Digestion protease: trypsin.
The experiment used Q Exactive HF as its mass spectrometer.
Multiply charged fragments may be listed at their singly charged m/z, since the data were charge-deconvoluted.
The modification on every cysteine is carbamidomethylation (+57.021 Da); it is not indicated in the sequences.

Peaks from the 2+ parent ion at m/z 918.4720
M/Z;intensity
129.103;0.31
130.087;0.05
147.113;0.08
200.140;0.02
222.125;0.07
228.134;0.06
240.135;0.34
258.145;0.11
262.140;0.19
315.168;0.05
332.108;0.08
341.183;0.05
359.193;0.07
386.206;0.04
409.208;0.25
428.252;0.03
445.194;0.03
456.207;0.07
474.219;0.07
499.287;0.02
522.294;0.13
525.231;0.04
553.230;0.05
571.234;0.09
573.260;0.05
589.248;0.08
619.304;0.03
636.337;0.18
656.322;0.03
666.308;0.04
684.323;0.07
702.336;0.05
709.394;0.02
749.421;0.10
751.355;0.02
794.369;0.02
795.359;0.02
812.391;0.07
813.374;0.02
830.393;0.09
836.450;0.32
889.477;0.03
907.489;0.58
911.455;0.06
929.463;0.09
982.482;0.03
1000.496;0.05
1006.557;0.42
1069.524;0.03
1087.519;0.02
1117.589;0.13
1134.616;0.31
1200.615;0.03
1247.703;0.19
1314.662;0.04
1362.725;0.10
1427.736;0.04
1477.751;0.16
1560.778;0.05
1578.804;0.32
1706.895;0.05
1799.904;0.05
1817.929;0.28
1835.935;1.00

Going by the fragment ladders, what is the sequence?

Taking the precursor at m/z 918.4720 with its charge of 2+, we get a neutral mass of 1834.929 Da.

Series: y; read from: C-terminus; start: water plus a proton (19.018):
y1 147.113: +128.095 = K
y2 262.140: +115.027 = D
y3 409.208: +147.068 = F
y4 522.294: +113.086 = L/I
y5 636.337: +114.043 = N
y6 749.421: +113.084 = L/I
y7 836.450: +87.029 = S
y8 907.489: +71.039 = A
y9 1006.557: +99.068 = V
y10 1134.616: +128.059 = Q
y11 1247.703: +113.087 = L/I
y12 1362.725: +115.022 = D
y13 1477.751: +115.026 = D
y14 1578.804: +101.053 = T
y15 1706.895: +128.091 = K
Interval from the last y ion to the full peptide (MH+): 129.04 = E

Here is the b series, read from the N-terminus and starting from a proton (1.007):
b2 258.145: +257.138 = a gap (could be E + K, or R + T, in either order)
b3 359.193: +101.048 = T
b4 474.219: +115.026 = D
b5 589.248: +115.029 = D
b6 702.336: +113.088 = L/I
b7 830.393: +128.057 = Q
b8 929.463: +99.070 = V
b9 1000.496: +71.033 = A
b10 1087.519: +87.023 = S
b11 1200.615: +113.096 = L/I
b12 1314.662: +114.047 = N
b13 1427.736: +113.074 = L/I
Delta (MH+ - H2O - last b): 390.19 = residues left unassigned

matched_peptide = EKTDDLQVASLNLFDK; calculated_mass = 1834.931 Da. The ladders do not distinguish L from I.

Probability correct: 99%
Annotated peaks: precursor 1835.94, y8 907.49, y9 1006.56, b2-H2O 240.14, y7 836.45, y14 1578.80, y1-H2O 129.10, y10 1134.62, y3 409.21, y11 1247.70, y2 262.14, y5 636.34, y13 1477.75, y4 522.29, y10-NH3 1117.59, b2 258.15, y6 749.42, y12 1362.73, b7 830.39, b5-H2O 571.23, b8 929.46, y1 147.11, internal-TDD 332.11, b5 589.25, b4-H2O 456.21, b4 474.22, b6-H2O 684.32, b3 359.19, b7-H2O 812.39, internal-QV 228.13, b8-H2O 911.46, b9 1000.50, b6 702.34, y1-NH3 130.09, b3-H2O 341.18, y14-H2O 1560.78, y15 1706.90, internal-SLN 315.17, b12 1314.66, b13 1427.74, internal-QVAS 386.21, internal-TDDL 445.19, b10-H2O 1069.52, internal-SLNL 428.25, b11 1200.62, y5-NH3 619.30, b9-H2O 982.48, y8-H2O 889.48, b7-NH3 813.37, internal-QV-CO 200.14, b10 1087.52